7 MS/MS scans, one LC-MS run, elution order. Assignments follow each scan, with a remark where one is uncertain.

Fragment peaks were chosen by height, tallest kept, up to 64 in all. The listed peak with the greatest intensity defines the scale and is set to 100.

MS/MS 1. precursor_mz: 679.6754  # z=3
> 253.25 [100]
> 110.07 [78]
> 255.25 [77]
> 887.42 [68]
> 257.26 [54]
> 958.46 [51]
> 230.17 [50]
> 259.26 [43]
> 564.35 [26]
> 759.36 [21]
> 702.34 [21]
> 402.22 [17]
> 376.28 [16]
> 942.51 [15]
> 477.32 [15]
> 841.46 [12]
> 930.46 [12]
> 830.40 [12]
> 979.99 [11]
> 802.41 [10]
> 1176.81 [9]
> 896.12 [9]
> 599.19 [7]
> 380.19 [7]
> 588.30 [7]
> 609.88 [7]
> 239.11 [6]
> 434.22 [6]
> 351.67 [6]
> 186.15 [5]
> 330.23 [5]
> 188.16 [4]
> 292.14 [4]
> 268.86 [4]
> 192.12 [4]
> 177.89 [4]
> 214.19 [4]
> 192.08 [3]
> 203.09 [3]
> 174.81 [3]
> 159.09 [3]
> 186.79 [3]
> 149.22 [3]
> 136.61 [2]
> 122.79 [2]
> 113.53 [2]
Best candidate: [TMT6plex]-GDWNGAGAHTNYSTK[TMT6plex] (99%)
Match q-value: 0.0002 | Order not shown by the fragments: G1-D2, N11-Y12
Identified fragments: 376.28 (y1); 477.32 (y2); 564.35 (y3); 841.46 (y5); 942.51 (y6); 402.22 (b2); 588.30 (b3); 702.34 (b4); 759.36 (b5); 830.40 (b6); 887.42 (b7); 958.46 (b8); 802.41 (a6); 930.46 (a8); 239.11 (internal-HT); 110.07 (H immonium); 159.09 (W immonium); 230.17 (intact tag)

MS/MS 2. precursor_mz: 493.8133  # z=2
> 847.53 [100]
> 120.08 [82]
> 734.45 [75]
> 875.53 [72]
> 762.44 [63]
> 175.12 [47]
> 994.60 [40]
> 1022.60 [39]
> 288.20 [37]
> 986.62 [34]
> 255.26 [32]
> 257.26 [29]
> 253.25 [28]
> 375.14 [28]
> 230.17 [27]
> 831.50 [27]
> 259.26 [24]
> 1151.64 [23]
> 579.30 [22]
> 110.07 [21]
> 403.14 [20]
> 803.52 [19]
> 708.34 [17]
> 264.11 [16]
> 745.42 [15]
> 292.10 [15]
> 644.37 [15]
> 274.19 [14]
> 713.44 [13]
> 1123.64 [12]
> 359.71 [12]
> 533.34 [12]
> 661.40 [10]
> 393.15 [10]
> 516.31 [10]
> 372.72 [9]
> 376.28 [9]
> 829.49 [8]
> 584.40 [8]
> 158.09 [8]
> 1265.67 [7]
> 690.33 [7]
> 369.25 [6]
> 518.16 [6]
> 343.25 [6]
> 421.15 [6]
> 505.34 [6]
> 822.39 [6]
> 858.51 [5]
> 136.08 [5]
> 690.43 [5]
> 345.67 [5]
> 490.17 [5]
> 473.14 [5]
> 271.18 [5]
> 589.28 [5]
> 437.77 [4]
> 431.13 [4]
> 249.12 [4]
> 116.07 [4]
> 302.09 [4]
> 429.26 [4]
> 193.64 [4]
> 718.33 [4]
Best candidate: [TMT6plex]-LVGVDVR (20%); else [TMT6plex]-LLGAEVR (20%); else [TMT6plex]-LIGAEVR (20%)
Identified fragments for the leading candidate: 175.12 (y1); 274.19 (y2); 644.37 (y6); 343.25 (b1); 713.44 (b5); 158.09 (y1-NH3); 986.62 (prec); 230.17 (intact tag)

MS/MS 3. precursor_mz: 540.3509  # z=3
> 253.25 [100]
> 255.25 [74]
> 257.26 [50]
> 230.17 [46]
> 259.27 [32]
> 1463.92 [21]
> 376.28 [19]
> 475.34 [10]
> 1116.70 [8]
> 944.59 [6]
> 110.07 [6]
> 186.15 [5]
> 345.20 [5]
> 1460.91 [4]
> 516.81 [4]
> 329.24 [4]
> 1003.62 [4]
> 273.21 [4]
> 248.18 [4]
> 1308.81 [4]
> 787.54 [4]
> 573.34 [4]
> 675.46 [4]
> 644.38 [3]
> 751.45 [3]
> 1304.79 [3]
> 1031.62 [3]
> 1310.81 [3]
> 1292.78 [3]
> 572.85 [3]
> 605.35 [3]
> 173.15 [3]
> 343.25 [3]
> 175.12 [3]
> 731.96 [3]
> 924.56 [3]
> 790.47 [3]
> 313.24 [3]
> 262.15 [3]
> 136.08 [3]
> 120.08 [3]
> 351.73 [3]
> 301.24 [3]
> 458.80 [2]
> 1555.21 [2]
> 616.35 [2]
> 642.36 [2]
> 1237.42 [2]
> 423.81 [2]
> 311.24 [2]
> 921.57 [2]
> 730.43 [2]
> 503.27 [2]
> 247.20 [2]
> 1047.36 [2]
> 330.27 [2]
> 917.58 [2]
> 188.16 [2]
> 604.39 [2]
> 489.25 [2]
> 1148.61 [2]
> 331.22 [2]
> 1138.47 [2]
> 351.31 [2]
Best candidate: [TMT6plex]-DK[TMT6plex]IESLVK[TMT6plex] (90%)
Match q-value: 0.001 | Order not shown by the fragments: I3-E4
Identified fragments: 376.28 (y1); 475.34 (y2); 675.46 (y4); 917.58 (y6); 345.20 (b1); 351.73 (b2++); 944.59 (b4); 1031.62 (b5); 572.85 (b6++); 787.54 (a3); 1003.62 (a5); 230.17 (intact tag)

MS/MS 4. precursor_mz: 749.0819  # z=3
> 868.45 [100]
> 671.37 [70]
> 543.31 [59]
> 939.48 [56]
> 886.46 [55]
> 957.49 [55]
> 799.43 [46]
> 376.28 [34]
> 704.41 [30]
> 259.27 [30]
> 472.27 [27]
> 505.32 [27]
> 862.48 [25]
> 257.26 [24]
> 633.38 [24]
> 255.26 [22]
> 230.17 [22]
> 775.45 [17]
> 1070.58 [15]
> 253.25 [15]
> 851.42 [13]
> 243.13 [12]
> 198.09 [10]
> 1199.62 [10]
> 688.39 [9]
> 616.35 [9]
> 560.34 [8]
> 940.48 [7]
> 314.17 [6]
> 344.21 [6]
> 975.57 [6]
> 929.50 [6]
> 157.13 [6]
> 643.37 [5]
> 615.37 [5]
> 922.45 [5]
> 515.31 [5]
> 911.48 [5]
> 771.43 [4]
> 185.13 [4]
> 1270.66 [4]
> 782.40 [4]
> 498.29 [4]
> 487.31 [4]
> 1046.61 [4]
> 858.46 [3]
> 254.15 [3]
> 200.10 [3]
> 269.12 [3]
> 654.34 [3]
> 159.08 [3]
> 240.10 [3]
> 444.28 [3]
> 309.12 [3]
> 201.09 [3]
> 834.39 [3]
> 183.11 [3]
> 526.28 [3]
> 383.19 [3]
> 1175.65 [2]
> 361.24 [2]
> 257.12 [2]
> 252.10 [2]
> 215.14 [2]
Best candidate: [TMT6plex]-NQAQQSALEALSAAQEK[TMT6plex] (99%)
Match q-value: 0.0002 | Order not shown by the fragments: none
Identified fragments: 376.28 (y1); 505.32 (y2); 633.38 (y3); 704.41 (y4); 775.45 (y5); 862.48 (y6); 975.57 (y7); 1046.61 (y8); 1175.65 (y9); 344.21 (b1); 472.27 (b2); 543.31 (b3); 671.37 (b4); 799.43 (b5); 886.46 (b6); 957.49 (b7); 1070.58 (b8); 1199.62 (b9); 1270.66 (b10); 487.31 (y2-H2O); 615.37 (y3-H2O); 616.35 (y3-NH3); 526.28 (b3-NH3); 654.34 (b4-NH3); 782.40 (b5-NH3); 868.45 (b6-H2O); 939.48 (b7-H2O); 940.48 (b7-NH3); 444.28 (a2); 515.31 (a3); 643.37 (a4); 771.43 (a5); 858.46 (a6); 929.50 (a7); 157.13 (internal-AL-CO); 159.08 (internal-SA); 185.13 (internal-AL); 200.10 (internal-QA); 201.09 (internal-EA); 215.14 (internal-LE-CO); 243.13 (internal-LE); 257.12 (internal-QQ); 314.17 (internal-ALE); 230.17 (intact tag)

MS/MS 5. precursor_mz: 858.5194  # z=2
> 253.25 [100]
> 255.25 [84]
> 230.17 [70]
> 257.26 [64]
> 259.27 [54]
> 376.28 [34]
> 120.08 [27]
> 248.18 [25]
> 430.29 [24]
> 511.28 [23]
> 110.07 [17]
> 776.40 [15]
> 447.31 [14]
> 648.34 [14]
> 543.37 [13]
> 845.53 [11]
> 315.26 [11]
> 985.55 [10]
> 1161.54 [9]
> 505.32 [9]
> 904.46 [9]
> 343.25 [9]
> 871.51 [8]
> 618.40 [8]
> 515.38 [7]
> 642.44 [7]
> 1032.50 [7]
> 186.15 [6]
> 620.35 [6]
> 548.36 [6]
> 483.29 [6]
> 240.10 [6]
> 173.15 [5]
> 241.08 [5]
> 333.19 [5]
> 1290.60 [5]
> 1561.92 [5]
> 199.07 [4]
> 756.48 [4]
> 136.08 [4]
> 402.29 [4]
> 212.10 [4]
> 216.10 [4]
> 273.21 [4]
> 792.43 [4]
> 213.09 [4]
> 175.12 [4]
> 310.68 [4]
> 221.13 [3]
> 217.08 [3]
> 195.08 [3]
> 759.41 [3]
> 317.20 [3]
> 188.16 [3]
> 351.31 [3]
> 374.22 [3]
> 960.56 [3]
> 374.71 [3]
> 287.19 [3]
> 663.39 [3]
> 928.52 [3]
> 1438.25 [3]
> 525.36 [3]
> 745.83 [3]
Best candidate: [TMT6plex]-LSLVNDGGIIEK[TMT6plex] (99%)
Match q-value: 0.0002 | Order not shown by the fragments: none
Identified fragments: 376.28 (y1); 505.32 (y2); 618.40 (y3); 845.53 (y6); 960.56 (y7); 343.25 (b1); 430.29 (b2); 543.37 (b3); 642.44 (b4); 756.48 (b5); 871.51 (b6); 928.52 (b7); 985.55 (b8); 525.36 (b3-H2O); 315.26 (a1); 402.29 (a2); 515.38 (a3); 230.17 (intact tag)

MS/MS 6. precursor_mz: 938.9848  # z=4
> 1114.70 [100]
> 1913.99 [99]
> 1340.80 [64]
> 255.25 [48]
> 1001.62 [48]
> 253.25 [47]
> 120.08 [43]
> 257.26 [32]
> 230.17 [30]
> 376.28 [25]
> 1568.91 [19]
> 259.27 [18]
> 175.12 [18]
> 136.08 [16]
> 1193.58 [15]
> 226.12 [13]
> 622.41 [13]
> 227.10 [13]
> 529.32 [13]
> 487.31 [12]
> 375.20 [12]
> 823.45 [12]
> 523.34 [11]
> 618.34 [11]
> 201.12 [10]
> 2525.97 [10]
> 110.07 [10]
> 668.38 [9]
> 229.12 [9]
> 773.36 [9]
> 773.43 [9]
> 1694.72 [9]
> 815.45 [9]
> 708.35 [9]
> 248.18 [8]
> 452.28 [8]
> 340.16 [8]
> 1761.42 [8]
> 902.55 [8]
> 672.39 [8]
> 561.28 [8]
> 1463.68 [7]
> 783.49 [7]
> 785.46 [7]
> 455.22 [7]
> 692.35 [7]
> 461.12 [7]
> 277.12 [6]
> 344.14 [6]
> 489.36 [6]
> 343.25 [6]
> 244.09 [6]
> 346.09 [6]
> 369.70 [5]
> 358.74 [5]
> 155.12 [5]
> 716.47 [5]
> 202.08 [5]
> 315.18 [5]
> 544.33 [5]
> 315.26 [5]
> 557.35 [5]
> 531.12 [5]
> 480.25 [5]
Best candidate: [TMT6plex]-K[TMT6plex]EWVLPEIDDDDIVSAFEGNSNLFWAER (90%)
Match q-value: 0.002 | Source protein: threonine synthase (KIW84_058014, A0A9D4X2Q2) | Protein positions: 161-188 | Order not shown by the fragments: K1-E2, P6-E7, I8-D9, I13-E18, G19-L23, A26-E27
Identified fragments: 175.12 (y1); 375.20 (y3); 561.28 (y4); 708.35 (y5); 1193.58 (y10); 716.47 (b2); 358.74 (b2++); 902.55 (b3); 1001.62 (b4); 1114.70 (b5); 1340.80 (b7); 1568.91 (b9); 1913.99 (b12); 201.12 (internal-ID-CO); 202.08 (internal-NS); 227.10 (internal-PE); 229.12 (internal-ID); 277.12 (internal-FE); 344.14 (internal-IDD); 346.09 (internal-DDD); 455.22 (internal-PEID); 461.12 (internal-DDDD); 120.08 (F immonium); 230.17 (intact tag)

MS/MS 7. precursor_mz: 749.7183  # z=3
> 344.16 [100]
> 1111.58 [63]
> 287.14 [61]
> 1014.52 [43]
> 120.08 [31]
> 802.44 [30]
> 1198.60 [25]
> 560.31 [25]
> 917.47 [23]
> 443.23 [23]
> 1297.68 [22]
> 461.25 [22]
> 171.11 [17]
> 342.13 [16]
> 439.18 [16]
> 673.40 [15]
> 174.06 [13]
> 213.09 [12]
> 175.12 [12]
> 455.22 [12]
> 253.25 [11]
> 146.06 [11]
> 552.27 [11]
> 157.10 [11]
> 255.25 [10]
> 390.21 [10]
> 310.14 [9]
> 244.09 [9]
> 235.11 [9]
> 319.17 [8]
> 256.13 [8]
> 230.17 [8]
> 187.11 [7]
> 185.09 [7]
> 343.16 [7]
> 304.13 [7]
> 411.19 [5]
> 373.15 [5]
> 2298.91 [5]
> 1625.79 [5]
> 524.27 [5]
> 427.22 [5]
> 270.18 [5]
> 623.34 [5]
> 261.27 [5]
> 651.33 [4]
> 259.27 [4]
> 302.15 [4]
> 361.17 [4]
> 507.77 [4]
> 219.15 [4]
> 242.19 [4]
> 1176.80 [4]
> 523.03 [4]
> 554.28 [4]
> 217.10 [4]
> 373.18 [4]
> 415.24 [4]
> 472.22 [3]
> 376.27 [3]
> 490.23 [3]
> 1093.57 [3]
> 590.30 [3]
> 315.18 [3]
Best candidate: [Acetyl]-MLGVFSSSVVSPPDELVAAGSR (99%)
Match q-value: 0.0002 | Source protein: DUF3700 domain-containing protein (KIW84_041132, A0A9D4X958) | Protein positions: 1-22 | Order not shown by the fragments: S6-V9, G20-S21
Identified fragments: 175.12 (y1); 319.17 (y3); 390.21 (y4); 461.25 (y5); 560.31 (y6); 673.40 (y7); 802.44 (y8); 917.47 (y9); 1014.52 (y10); 507.77 (y10++); 1111.58 (y11); 1198.60 (y12); 1297.68 (y13); 174.06 (b1); 287.14 (b2); 344.16 (b3); 443.23 (b4); 590.30 (b5); 302.15 (y3-NH3); 373.18 (y4-NH3); 1093.57 (y11-H2O); 146.06 (a1); 415.24 (a4); 157.10 (internal-GV); 171.11 (internal-LG); 185.09 (internal-SP); 187.11 (internal-SV); 213.09 (internal-PD); 217.10 (internal-FS-H2O); 235.11 (internal-FS); 270.18 (internal-LGV); 310.14 (internal-PPD); 342.13 (internal-PDE); 361.17 (internal-SSSV); 439.18 (internal-PPDE); 455.22 (internal-PDEL); 552.27 (internal-PPDEL); 554.28 (internal-PDELV); 651.33 (internal-PPDELV); 120.08 (F immonium)

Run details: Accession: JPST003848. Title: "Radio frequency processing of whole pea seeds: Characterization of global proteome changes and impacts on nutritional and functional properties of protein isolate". This one is from Lathyrus oleraceus subsp. oleraceus. Sample conditions: material: seed protein isolate. Proteolytic enzyme: trypsin. For these measurements the instrument was Q Exactive.